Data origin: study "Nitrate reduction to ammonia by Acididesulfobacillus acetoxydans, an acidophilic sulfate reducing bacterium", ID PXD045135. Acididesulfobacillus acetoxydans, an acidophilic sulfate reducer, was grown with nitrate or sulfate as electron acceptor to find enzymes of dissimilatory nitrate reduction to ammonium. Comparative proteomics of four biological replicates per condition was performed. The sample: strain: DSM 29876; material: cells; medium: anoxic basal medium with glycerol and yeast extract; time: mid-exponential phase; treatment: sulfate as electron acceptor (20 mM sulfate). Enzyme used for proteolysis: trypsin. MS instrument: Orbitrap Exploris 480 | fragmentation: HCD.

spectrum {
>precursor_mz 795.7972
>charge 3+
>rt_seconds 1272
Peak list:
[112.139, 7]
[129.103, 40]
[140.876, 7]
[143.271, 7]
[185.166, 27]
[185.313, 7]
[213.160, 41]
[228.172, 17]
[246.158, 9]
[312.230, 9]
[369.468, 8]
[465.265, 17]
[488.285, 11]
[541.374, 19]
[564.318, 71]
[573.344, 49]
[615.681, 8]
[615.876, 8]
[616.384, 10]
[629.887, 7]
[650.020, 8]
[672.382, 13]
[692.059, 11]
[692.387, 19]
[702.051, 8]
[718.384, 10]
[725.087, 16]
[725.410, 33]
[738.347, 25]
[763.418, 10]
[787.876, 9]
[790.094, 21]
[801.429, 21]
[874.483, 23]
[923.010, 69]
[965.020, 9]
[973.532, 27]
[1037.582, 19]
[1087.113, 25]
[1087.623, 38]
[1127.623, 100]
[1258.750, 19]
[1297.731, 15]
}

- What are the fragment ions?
  y11 at 1127.623 | y11²⁺ at 564.318 | y18²⁺ at 923.010 | b11²⁺ at 573.344 | b2 at 213.160 | y21²⁺+i at 1087.623 | a2 at 185.166 | y19²⁺ at 973.532 | y21²⁺ at 1087.113 | y17²⁺ at 874.483 | y8 at 801.429 | y20³⁺+i at 692.387 | b12 at 1258.750 | y20²⁺ at 1037.582 | b5 at 541.374 | int VK at 228.172 | y9²⁺ at 465.265 | y13 at 1297.731 | y7 at 672.382 | b9²⁺ at 488.285 | y20³⁺ at 692.059 | y19-NH3²⁺ at 965.020 | b3 at 312.230 | b12²⁺ at 629.887

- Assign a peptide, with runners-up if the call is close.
  VIVKTPHEALGIPTKEANAAGLR (99%)